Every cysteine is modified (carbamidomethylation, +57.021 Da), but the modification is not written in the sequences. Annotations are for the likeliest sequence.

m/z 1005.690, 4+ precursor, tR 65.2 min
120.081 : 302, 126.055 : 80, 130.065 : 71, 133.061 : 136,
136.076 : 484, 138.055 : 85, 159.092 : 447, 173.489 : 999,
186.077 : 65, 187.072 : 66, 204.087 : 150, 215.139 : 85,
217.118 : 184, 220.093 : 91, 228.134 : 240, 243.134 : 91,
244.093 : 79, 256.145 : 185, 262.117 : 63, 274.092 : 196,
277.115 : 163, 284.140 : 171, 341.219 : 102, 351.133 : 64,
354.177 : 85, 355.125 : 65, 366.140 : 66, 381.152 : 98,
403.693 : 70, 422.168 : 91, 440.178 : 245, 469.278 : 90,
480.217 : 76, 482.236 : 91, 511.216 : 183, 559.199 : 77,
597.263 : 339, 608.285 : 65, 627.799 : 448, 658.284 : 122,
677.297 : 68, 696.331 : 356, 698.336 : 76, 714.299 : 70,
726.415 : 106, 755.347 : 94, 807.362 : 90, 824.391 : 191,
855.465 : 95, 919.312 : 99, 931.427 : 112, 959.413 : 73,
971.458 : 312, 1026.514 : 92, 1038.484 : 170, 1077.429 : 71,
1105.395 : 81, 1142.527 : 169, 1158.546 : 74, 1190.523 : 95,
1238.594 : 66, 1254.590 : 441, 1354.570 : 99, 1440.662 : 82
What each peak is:
217.118,y_2 +PT
354.177,y_3 +H
482.236,y_5 +AG
597.263,y_6 +D
696.331,y_7 +V
824.391,y_8 +Q
971.458,y_9 +F
1254.590,y_11 +PW
627.799,y_11(2+)
1440.662,y_13 +AD
228.134,b_2 +LN
341.219,b_3 +I
469.278,b_4 +Q
726.415,b_7 +SGL
855.465,b_8 +E
1142.527,b_11 +DGD
807.362,y_8-NH3
403.693,y_8-H2O(2+)
1238.594,b_12-NH3
187.072,internal DA
215.139,internal LE-CO
243.134,internal LE
244.093,internal QD
256.145,internal PW-CO
284.140,internal PW
381.152,internal DAGH
120.081,immonium F
136.076,immonium Y
159.092,immonium W
Assignment: LNIQSGLEDGDLYDGAWCAEEQDADPWFQVDAGHPT, 0.90
Calculated mass: 4018.7228 Da
Bonds covered: 15 of 35
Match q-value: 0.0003
Source protein: Probable carboxypeptidase X1 (CPXM1, Q96SM3)
Peptide ends: one end was not made by the enzyme

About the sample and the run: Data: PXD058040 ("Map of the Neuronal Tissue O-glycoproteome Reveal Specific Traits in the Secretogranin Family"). organism=Homo sapiens. Protein cleavage by trypsin. Fragment spectra were generated by HCD and measured on Orbitrap Fusion.